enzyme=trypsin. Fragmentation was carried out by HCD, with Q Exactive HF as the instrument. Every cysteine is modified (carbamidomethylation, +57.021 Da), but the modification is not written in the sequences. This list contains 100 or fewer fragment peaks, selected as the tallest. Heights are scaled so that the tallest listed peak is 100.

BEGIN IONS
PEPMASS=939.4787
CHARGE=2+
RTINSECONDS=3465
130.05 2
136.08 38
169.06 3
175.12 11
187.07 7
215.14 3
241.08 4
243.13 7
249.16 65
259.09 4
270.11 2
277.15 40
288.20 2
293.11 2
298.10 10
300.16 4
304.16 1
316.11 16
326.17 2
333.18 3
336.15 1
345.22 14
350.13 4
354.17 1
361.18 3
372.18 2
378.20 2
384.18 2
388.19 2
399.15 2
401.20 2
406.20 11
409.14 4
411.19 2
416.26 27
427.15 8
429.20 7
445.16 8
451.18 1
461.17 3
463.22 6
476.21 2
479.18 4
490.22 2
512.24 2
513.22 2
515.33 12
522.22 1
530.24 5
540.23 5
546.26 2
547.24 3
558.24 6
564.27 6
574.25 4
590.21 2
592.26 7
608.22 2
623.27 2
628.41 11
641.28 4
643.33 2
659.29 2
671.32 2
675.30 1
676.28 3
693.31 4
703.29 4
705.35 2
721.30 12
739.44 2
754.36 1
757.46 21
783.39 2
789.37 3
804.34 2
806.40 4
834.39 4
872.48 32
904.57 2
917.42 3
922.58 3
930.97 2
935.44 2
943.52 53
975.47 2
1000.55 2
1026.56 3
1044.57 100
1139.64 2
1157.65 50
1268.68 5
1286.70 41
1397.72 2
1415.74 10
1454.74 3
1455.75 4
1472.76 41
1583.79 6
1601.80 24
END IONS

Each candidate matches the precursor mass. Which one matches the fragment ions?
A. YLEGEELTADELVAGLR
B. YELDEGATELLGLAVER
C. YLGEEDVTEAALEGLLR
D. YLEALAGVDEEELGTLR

A, sequence YLEGEELTADELVAGLR.

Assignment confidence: secure
Annotation:
175.12,y1
288.20,y2
345.22,y3
416.26,y4
515.33,y5
628.41,y6
757.46,y7
872.48,y8
943.52,y9
1044.57,y10
1157.65,y11
1286.70,y12
1415.74,y13
1472.76,y14
1601.80,y15
277.15,b2
406.20,b3
463.22,b4
592.26,b5
721.30,b6
834.39,b7
935.44,b8
739.44,y7-H2O
1026.56,y10-H2O
1139.64,y11-H2O
1268.68,y12-H2O
1397.72,y13-H2O
1454.74,y14-H2O
1583.79,y15-H2O
388.19,b3-H2O
574.25,b5-H2O
703.29,b6-H2O
917.42,b8-H2O
249.16,a2
378.20,a3
564.27,a5
693.31,a6
806.40,a7
930.97,prec-NH3 2+
169.06,int(EG-H2O)
187.07,int(EG)
215.14,int(LT)
241.08,int(EE-H2O)
243.13,int(LE)
259.09,int(EE)
298.10,int(EGE-H2O)
300.16,int(LEG)
316.11,int(EGE)
354.17,int(EEL-H2O)
372.18,int(EEL)
401.20,int(LTAD)
429.20,int(LEGE)
445.16,int(EGEE)
136.08,imm. Y
1455.75,y14-H2O 13C